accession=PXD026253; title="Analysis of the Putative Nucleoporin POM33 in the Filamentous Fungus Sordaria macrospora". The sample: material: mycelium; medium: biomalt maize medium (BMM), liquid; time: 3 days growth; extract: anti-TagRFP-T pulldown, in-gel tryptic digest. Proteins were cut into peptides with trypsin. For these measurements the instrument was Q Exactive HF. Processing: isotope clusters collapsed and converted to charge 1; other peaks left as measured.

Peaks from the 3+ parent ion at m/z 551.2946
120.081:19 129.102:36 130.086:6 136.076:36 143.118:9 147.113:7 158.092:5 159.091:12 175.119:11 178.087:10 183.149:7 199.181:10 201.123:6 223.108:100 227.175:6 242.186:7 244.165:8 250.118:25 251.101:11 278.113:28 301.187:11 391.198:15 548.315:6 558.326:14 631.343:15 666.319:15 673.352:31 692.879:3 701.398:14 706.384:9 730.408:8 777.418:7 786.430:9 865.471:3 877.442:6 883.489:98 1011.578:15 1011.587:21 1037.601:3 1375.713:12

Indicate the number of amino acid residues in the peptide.
Number of residues: 15.

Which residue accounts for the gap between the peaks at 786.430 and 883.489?
With a residue mass of 97.053, proline (P) matches the gap of 97.059.

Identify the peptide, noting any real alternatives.
#1 SYNYIKPLN[+0.9840]GSIGPK	99%

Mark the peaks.
- a2+, 223.108
- y9+, 883.489
- y1-H2O+, 129.102
- imm Y, 136.076
- y7+, 673.352
- int. YN, 278.113
- int. YN-CO, 250.118
- y10+, 1011.587
- int. NYI, 391.198
- y6+, 558.326
- y13++, 701.398
- b2+, 251.101
- y3+, 301.187
- y8+, 786.430
- y2+, 244.165
- int. IK, 242.186
- y1+, 147.113
- int. SI, 201.123
- y1-NH3+, 130.086
- y9-H2O+, 865.471
- y13-NH3++, 692.879